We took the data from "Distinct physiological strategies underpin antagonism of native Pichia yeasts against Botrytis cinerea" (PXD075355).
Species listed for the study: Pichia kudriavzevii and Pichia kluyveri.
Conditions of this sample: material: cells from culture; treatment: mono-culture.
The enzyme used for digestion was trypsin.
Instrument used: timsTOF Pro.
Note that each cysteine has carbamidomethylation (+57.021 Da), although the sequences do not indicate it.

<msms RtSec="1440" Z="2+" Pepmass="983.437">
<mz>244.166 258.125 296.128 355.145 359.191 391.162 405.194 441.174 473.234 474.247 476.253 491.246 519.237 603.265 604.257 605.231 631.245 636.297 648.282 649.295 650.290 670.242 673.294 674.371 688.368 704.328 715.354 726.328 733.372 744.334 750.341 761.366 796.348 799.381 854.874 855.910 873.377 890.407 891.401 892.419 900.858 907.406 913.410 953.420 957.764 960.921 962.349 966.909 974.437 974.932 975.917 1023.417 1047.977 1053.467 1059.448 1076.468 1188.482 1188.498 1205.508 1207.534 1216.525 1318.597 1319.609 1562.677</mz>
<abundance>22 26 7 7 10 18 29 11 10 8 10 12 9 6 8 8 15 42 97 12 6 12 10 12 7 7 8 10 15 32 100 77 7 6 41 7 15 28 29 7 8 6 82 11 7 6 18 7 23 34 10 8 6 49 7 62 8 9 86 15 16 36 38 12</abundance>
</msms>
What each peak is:
244.17 y2
359.19 y3
473.23 y4
636.30 y5
750.34 y6
913.41 y7
1076.47 y8
1205.51 y9
603.27 y9^2
1318.60 y10
854.87 y13^2
258.13 b2
405.19 b3
519.24 b4
648.28 b5
761.37 b6
890.41 b7
1053.47 b8
1216.53 b9
1059.45 y8-NH3
1188.48 y9-NH3
631.25 b5-NH3
744.33 b6-NH3
873.38 b7-NH3
974.44 precursor-H2O^2
974.93 precursor-NH3^2
391.16 int. FNE
441.17 int. YYN
1319.61 y10 isotope
Match: AWFNEIEYYNYNDPK (secure)
Modified residues: none; Chemical formula: C93H120N20O28; Matched intensity: 75%; Bonds covered: 12 of 14; Precursor neutral mass: 1964.859 Da